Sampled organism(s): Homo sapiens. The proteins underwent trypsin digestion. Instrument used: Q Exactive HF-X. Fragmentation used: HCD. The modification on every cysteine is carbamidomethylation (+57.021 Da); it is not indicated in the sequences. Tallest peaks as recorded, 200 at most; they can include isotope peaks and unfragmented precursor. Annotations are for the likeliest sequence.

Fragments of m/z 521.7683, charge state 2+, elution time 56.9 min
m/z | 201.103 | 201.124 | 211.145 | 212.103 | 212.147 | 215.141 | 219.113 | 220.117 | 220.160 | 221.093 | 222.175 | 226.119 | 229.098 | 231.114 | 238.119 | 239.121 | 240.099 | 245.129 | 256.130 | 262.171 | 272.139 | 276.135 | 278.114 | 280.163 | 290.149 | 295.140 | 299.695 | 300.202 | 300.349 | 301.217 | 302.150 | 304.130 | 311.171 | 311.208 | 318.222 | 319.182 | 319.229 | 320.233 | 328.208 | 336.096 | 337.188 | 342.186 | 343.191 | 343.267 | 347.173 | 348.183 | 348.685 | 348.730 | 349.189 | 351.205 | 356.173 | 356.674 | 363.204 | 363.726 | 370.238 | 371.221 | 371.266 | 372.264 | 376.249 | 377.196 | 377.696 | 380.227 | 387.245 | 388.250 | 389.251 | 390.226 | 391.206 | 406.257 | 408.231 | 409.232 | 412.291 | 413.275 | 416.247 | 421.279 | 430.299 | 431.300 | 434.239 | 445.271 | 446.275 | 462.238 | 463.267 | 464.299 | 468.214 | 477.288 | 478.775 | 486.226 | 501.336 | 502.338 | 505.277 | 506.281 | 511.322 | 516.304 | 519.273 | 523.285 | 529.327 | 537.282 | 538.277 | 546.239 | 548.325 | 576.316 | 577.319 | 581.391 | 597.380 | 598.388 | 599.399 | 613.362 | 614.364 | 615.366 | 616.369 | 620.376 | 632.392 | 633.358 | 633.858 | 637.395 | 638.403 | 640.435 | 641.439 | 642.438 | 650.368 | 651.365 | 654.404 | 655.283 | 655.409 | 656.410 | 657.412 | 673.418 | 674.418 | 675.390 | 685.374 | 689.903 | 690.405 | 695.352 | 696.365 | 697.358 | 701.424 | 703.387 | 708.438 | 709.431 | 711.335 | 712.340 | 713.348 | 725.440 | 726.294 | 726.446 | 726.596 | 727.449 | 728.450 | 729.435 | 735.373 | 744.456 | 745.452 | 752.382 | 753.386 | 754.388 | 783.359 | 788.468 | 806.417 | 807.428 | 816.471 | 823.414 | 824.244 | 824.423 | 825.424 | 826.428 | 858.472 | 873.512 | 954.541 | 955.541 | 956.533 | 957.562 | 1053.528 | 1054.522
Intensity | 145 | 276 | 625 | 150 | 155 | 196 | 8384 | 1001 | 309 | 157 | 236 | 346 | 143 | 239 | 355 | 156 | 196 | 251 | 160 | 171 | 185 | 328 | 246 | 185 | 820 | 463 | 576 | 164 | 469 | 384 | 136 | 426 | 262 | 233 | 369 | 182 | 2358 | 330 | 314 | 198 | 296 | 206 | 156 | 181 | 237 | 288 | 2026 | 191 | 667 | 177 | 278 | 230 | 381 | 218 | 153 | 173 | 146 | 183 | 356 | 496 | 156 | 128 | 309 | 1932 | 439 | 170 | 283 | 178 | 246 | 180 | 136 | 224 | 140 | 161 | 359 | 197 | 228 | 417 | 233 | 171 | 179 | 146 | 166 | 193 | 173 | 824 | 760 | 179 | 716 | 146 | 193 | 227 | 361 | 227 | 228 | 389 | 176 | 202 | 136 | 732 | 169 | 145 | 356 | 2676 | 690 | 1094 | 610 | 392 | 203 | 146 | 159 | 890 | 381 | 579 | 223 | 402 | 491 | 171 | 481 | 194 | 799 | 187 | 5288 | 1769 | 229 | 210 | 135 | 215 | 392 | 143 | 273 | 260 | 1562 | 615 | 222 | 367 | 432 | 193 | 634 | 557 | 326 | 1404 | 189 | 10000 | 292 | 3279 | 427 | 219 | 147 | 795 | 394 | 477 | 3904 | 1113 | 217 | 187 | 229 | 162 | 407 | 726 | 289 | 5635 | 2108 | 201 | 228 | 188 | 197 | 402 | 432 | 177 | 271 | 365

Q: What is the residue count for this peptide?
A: 10 amino acid residues.

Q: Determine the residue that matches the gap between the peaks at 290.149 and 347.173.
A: Taking the difference yields 57.024, in agreement with glycine (G), residue mass 57.021.

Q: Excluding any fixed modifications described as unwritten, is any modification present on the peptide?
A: Yes. Mods: phosphorylation on S7 and a SILAC label on K10.

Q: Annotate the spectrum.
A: y2+ +AK(+4) (222.18); y3+ +P (319.23); y4+ +S(ph) (486.23); y6+ +PL (696.37); y6++ (348.69); y7+ +G (753.39); y7++ (377.20); y8+ +A (824.42); b2+ +AF (219.11); b3+ +A (290.15); b4+ +G (347.17); y3-H2O+ (301.22); y4-H3PO4+ (388.25); y4-H2O+ (468.21); y5-H3PO4+ (501.34); y6-H3PO4+ (598.39); y6-H3PO4++ (299.70); y7-H3PO4+ (655.41); y7-H2O+ (735.37); y7-H3PO4++ (328.21); y8-H3PO4+ (726.45); y8-H2O+ (806.42); y8-H3PO4++ (363.73); y9-H3PO4+ (873.51); b2-H2O+ (201.10); b3-H2O+ (272.14); int. PL (211.15); int. AGP (226.12); int. FAG (276.14); int. S(ph)PA (336.10); int. PL isotope (212.15); b2+ isotope (220.12); y3+ isotope (320.23); y6++ isotope (349.19); y7++ isotope (377.70); y4-H3PO4+ isotope (389.25); y5-H3PO4+ isotope (502.34); y7-H3PO4+ isotope (656.41); y7-H3PO4+ 2nd isotope (657.41); y8-H3PO4+ isotope (727.45); y8-H3PO4+ 2nd isotope (728.45); y7+ isotope (754.39); y8+ isotope (825.42); y8+ 2nd isotope (826.43)

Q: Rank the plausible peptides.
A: AFAGPLS(ph)PAK(+4)
Probability: 0.99
Could also be: nothing close

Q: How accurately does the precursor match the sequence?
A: Compared with the calculated m/z (521.7672), the error amounts to +2.1 ppm.